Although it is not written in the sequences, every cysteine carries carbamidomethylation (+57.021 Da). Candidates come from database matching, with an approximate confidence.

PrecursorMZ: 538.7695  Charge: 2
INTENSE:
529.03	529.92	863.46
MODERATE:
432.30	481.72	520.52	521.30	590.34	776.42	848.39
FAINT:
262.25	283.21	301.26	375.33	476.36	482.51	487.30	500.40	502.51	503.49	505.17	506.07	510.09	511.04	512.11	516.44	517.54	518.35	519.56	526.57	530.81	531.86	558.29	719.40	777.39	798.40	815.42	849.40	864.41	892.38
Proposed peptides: {"GGVSGENTISR": "very strong"}
Calculated mass: 1075.5258 Da
Mass error: -1.3 ppm
Backbone bonds with an ion: 8 of 10
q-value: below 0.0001
From protein: Talin-1 (CGI_10011964, K1PI02)
Organism: Magallana gigas
Stretches of unproven order: S10-R11
Fragment assignments: y2 at 262.25 | y3 at 375.33 | y4 at 476.36 | y5 at 590.34 | y6 at 719.40 | y7 at 776.42 | y8 at 863.46 | y8++ at 432.30 | y9++ at 481.72 | b4 at 301.26 | b6 at 487.30 | b9 at 815.42 | b4-H2O at 283.21 | b9-NH3 at 798.40 | precursor-H2O++ at 529.92 | y7 iso1 at 777.39 | y8 iso1 at 864.41

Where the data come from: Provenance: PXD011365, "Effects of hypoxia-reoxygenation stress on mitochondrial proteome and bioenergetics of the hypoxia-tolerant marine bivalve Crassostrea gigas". Sample organism: Magallana gigas. Recorded for this sample: material: gill mitochondria; extract: phosphoprotein-enriched mitochondrial proteins. Cleaved with trypsin. Low-resolution MS/MS; allow 0.5 m/z on fragment masses.